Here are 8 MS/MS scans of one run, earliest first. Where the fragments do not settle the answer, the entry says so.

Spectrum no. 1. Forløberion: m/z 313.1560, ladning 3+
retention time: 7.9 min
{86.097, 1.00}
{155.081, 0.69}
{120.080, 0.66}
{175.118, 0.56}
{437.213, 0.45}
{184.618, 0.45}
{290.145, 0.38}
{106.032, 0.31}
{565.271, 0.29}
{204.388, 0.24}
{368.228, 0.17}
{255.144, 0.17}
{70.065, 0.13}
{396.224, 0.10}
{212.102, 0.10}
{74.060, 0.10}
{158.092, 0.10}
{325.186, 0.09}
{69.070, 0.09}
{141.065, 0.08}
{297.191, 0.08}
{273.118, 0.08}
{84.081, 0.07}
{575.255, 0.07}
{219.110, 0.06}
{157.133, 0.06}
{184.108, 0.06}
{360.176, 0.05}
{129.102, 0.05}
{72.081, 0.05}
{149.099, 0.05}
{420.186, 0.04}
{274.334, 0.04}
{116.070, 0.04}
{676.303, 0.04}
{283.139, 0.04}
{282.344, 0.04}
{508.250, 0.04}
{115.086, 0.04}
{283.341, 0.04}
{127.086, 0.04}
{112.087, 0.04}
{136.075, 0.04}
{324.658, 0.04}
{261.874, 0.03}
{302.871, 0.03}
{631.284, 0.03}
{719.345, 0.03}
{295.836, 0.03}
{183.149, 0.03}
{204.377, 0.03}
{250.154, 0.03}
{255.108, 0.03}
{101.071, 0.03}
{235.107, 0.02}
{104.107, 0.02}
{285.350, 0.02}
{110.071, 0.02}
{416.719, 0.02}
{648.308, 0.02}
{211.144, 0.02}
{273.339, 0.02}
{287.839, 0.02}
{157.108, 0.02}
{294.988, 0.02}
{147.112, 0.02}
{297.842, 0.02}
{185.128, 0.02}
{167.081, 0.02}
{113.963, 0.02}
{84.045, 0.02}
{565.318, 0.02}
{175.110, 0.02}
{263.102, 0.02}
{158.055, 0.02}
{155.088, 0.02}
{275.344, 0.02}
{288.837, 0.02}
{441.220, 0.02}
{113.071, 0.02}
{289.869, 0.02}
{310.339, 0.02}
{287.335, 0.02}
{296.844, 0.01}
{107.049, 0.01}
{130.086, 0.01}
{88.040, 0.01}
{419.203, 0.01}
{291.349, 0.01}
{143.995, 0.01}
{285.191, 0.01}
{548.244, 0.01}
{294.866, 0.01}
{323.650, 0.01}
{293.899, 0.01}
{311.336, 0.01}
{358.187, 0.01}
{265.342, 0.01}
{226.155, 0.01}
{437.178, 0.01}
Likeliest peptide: FAAC(cam)VVDR
P(correct): 0.90
Peak identities: 72.081 immonium V | 88.040 immonium D | 112.087 immonium R-17 | 120.080 immonium F | 157.108 y1-18 | 158.092 y1-17 | 175.118 y1 | 219.110 b2 | 273.118 y2-17 | 290.145 b3 | 324.658 y5^2 | 360.176 y6^2 | 631.284 y5-17 | 648.308 b6 | 719.345 y6

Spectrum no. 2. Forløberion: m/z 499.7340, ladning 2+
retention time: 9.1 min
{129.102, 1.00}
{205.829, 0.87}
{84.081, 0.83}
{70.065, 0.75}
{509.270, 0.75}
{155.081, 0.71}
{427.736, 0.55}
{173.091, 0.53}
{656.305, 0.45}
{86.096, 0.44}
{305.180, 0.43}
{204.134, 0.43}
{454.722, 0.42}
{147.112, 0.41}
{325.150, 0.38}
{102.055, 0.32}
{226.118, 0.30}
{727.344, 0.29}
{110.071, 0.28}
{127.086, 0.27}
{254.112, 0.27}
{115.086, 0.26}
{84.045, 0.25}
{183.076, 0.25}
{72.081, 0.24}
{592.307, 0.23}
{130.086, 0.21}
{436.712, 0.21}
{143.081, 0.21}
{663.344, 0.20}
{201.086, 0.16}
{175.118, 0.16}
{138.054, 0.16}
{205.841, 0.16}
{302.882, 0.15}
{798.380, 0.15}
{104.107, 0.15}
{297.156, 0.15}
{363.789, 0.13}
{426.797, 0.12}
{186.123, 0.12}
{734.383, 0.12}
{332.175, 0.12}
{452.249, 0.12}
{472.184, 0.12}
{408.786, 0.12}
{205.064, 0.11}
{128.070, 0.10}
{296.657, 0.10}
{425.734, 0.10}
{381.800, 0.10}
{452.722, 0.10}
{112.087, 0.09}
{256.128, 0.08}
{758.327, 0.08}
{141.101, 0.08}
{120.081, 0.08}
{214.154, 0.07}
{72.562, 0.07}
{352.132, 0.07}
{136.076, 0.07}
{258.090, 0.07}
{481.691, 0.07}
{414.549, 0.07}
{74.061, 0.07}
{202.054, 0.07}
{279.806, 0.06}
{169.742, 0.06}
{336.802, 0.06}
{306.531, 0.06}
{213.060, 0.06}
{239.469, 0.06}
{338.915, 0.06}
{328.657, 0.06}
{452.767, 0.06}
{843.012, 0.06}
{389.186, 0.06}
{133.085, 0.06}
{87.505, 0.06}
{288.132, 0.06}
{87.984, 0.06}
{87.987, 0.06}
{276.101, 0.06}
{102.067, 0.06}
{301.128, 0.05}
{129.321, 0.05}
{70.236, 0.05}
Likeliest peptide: EAAAM(ox)GFTGK
P(correct): 0.99
Peak identities: 74.061 immonium T | 84.045 immonium E-18 | 84.081 immonium K-17 | 102.055 a1 | 120.081 immonium F | 129.102 y1-18 | 130.086 y1-17 | 147.112 y1 | 173.091 a2 | 183.076 b2-18 | 186.123 y2-18 | 201.086 b2 | 204.134 y2 | 254.112 b3-18 | 276.101 internal AM(ox)G | 296.657 y6-64^2 | 305.180 y3 | 325.150 b4-18 | 328.657 y6^2 | 352.132 internal M(ox)GF | 452.249 y4 | 472.184 b5-18 | 509.270 y5 | 592.307 y6-64 | 656.305 y6 | 663.344 y7-64 | 727.344 y7 | 734.383 y8-64 | 798.380 y8

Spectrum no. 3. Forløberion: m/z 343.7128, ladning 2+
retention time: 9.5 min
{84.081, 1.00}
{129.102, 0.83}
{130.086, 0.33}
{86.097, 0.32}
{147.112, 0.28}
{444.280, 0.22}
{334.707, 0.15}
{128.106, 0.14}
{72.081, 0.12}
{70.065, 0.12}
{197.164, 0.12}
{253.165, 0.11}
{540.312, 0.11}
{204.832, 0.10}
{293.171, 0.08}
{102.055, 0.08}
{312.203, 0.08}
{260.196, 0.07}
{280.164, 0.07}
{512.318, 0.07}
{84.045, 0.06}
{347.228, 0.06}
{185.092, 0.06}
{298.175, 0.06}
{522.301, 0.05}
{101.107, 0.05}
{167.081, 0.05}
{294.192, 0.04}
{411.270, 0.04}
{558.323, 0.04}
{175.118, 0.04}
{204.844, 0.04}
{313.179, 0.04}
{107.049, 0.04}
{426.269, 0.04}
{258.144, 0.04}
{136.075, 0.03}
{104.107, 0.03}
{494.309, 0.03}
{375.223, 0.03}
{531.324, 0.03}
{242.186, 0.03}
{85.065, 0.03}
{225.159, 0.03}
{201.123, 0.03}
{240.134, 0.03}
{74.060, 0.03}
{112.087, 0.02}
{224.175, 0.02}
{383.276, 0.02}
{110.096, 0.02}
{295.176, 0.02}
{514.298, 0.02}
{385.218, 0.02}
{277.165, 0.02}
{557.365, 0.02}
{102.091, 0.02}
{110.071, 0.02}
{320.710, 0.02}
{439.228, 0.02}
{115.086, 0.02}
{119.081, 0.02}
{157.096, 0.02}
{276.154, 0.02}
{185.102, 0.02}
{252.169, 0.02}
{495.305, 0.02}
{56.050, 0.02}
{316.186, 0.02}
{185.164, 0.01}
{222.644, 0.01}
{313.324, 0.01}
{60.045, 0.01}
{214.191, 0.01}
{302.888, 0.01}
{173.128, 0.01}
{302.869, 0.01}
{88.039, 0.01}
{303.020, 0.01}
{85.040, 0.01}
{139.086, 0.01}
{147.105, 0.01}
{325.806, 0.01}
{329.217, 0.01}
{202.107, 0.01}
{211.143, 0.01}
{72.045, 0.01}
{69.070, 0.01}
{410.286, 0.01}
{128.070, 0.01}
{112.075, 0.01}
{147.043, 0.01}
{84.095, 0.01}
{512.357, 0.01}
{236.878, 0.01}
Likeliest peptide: unknown

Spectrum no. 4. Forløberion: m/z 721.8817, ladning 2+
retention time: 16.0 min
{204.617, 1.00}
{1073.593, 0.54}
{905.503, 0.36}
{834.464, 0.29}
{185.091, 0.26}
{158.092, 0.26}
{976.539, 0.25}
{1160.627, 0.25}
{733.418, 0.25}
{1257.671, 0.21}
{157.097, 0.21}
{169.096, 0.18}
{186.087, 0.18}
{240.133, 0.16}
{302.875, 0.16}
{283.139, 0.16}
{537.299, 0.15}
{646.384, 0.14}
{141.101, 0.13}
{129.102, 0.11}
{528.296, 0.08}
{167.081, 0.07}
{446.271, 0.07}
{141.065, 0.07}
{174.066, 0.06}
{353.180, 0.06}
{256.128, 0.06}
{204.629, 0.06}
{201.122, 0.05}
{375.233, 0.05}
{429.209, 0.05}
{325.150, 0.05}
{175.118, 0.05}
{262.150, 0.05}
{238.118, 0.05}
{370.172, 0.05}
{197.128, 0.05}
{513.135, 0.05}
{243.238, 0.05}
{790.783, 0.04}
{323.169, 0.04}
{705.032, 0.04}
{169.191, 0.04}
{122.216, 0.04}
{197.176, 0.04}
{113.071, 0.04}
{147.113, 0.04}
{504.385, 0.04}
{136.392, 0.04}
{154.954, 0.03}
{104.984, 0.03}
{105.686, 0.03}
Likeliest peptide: NAPSPAATSSLAISR
P(correct): 0.99
Peak identities: 141.101 internal AP-28 | 157.097 internal PS-28 | 158.092 a2 | 167.081 internal PS-18 | 169.096 internal AP | 175.118 y1 | 185.091 internal PS | 186.087 b2 | 201.122 internal SL | 238.118 internal APS-18 | 240.133 internal PAA | 256.128 internal APS | 262.150 y2 | 283.139 b3 | 353.180 internal APSP | 370.172 b4 | 375.233 y3 | 446.271 y4 | 528.296 y11-18^2 | 537.299 y11^2 | 646.384 y6 | 733.418 y7 | 834.464 y8 | 905.503 y9 | 976.539 y10 | 1073.593 y11 | 1160.627 y12 | 1257.671 y13

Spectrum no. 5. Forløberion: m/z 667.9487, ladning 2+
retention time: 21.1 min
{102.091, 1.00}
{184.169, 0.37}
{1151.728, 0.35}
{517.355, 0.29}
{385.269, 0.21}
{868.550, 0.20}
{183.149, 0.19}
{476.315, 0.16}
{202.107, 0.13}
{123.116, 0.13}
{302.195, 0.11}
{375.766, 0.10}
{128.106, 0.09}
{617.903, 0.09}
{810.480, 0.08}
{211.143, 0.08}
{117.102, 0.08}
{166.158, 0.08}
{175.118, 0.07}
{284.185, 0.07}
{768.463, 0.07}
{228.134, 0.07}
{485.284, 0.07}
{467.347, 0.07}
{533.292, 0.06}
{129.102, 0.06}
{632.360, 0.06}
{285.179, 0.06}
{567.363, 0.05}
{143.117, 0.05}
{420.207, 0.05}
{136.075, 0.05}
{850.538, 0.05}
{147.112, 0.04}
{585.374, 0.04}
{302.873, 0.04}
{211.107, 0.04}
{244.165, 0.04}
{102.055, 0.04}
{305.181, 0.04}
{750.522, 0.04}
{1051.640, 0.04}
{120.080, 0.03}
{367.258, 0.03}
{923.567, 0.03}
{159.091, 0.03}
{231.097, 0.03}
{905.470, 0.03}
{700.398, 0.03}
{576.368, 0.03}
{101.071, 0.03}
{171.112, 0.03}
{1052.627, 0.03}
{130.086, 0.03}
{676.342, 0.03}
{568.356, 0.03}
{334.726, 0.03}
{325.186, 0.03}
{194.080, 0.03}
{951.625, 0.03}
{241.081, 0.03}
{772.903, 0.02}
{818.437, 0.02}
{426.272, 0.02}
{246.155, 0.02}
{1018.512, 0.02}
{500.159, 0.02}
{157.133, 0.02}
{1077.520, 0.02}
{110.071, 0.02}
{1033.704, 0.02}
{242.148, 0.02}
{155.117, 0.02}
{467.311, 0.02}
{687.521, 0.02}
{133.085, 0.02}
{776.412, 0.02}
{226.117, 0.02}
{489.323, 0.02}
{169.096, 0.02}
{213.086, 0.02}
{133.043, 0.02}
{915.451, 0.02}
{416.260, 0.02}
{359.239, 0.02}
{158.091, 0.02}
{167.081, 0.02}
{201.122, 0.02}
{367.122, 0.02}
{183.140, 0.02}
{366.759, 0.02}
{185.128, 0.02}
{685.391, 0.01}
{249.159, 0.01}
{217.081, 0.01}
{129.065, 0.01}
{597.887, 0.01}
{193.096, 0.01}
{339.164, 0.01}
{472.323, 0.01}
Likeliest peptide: no reliable match

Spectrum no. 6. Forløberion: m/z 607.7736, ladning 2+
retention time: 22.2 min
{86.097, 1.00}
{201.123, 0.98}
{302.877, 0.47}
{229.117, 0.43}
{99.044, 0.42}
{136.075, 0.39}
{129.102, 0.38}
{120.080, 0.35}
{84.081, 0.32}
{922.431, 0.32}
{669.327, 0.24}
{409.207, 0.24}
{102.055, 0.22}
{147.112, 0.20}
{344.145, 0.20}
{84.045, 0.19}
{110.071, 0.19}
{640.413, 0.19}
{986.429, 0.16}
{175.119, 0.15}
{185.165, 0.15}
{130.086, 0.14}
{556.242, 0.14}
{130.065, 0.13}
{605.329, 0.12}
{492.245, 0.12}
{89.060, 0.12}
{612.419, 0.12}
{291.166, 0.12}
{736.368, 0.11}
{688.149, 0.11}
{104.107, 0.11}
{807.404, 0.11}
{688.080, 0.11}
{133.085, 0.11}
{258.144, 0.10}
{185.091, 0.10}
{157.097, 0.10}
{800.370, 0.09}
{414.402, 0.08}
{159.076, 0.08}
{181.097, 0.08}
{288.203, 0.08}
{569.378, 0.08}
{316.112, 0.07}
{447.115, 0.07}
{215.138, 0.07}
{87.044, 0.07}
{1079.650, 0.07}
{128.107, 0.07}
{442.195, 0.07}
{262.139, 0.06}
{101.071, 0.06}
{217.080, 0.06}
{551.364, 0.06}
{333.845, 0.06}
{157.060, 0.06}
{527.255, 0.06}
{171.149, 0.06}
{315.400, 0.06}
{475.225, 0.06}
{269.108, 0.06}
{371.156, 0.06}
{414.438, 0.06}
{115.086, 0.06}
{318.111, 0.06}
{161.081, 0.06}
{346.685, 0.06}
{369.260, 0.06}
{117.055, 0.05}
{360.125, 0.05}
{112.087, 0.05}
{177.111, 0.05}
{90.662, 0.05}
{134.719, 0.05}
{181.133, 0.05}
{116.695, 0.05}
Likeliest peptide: VEDAMLM(ox)FDK
P(correct): 0.99
Peak identities: 84.045 immonium E-18 | 84.081 immonium K-17 | 86.097 immonium L/I | 102.055 immonium E | 120.080 immonium F | 129.102 y1-18 | 130.086 y1-17 | 147.112 y1 | 201.123 a2 | 229.117 b2 | 262.139 y2 | 316.112 internal EDA | 318.111 internal DAM | 344.145 b3 | 409.207 y3 | 492.245 y4-64 | 556.242 y4 | 605.329 y5-64 | 669.327 y5 | 736.368 y6-64 | 800.370 y6 | 807.404 y7-64 | 922.431 y8-64 | 986.429 y8

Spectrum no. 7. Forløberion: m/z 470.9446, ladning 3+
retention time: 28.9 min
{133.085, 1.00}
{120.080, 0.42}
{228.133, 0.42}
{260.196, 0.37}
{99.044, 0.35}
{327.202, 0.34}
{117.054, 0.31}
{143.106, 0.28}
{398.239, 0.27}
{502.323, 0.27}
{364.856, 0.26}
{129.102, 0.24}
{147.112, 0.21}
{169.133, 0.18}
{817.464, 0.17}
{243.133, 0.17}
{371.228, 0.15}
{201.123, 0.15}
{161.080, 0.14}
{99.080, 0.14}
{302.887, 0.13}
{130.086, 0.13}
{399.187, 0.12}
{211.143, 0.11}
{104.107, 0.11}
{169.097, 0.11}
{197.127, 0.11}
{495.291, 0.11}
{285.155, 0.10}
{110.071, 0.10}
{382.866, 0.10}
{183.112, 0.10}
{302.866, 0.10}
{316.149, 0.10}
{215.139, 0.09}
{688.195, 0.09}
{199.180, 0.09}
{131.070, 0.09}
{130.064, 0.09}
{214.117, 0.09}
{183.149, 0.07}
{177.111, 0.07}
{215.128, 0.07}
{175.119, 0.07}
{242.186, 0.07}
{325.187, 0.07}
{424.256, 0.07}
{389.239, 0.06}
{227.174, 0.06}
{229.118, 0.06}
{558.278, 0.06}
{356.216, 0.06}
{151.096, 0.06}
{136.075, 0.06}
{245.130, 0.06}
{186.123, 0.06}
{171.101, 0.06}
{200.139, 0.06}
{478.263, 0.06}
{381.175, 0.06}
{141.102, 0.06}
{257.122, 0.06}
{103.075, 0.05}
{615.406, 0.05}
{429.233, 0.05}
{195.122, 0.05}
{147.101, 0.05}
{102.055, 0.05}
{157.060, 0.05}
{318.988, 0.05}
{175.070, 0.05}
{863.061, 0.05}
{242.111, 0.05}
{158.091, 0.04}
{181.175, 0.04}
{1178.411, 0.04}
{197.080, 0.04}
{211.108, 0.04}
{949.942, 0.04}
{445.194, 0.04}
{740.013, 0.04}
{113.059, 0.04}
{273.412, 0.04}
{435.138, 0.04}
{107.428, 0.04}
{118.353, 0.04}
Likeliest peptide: LNVAPVSDIIEIK
P(correct): 0.99
Peak identities: 102.055 immonium E | 129.102 y1-18 | 130.086 y1-17 | 147.112 y1 | 195.122 y3^2 | 200.139 a2 | 211.108 b2-17 | 228.133 b2 | 242.186 y2-18 | 260.196 y2 | 285.155 internal NVA | 316.149 internal SDI | 327.202 b3 | 356.216 internal IIE | 371.228 y3-18 | 389.239 y3 | 398.239 b4 | 399.187 internal PVSD | 429.233 internal SDII | 478.263 b5-17 | 495.291 b5 | 502.323 y4 | 615.406 y5 | 817.464 y7

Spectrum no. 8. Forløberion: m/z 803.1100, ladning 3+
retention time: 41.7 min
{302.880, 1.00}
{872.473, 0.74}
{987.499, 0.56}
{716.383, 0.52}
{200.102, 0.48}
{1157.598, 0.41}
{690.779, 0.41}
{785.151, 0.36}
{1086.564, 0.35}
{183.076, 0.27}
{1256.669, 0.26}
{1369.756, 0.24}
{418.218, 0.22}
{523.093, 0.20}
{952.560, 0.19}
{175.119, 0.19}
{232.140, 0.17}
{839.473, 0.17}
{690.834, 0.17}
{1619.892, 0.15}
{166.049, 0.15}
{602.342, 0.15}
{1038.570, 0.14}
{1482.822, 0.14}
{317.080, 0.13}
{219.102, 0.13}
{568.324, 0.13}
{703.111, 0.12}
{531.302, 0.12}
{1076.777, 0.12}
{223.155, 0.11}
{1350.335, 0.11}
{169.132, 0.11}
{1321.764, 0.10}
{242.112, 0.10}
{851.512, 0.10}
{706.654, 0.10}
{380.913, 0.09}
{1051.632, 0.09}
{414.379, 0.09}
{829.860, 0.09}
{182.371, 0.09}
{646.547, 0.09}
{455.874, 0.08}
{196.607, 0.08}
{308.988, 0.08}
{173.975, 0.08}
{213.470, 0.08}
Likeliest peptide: AQSALGLFHLLVAVDGVNALWGR
P(correct): 0.99
Peak identities: 175.119 y1 | 183.076 b2-17 | 200.102 b2 | 232.140 y2 | 418.218 y3 | 531.302 y4 | 602.342 y5 | 716.383 y6 | 872.473 y8 | 987.499 y9 | 1038.570 b10 | 1086.564 y10 | 1157.598 y11 | 1256.669 y12 | 1321.764 b13 | 1369.756 y13 | 1619.892 y15

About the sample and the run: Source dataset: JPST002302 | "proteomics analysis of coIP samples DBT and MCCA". The sample under study is from Mus musculus. The digest was prepared with trypsin. Instrument and fragmentation method: Q Exactive, HCD.